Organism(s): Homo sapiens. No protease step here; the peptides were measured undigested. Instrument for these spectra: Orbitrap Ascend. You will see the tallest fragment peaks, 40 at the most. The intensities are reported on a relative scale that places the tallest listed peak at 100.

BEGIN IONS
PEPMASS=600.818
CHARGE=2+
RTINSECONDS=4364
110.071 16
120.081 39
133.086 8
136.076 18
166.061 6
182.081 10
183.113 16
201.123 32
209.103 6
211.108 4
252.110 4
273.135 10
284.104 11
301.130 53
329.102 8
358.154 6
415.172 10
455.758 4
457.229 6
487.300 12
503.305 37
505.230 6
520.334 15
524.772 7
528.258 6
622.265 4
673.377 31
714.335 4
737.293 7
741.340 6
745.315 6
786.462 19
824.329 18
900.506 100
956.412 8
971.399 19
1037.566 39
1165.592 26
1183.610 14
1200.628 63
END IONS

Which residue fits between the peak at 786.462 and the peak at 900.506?
They sit 114.044 apart, and that matches asparagine (N) (residue mass 114.043).

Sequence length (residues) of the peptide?
9 residues long.

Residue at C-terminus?
Leucine or isoleucine (L/I)

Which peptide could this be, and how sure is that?
YHNLWAQRL
ID confidence: 0.99
Other contenders: n/a

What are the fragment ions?
110.071 -> immonium H, 136.076 -> immonium Y, 252.110 -> internal HN, 273.135 -> a2, 301.130 -> b2, 415.172 -> b3, 487.300 -> y4, 528.258 -> b4, 673.377 -> y5, 714.335 -> b5, 786.462 -> y6, 900.506 -> y7, 1037.566 -> y8, 1200.628 -> precursor

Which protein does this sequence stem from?
Dual oxidase 1 (DUOX1, Q9NRD9), residues 255 to 263 (shared; other genes: 1).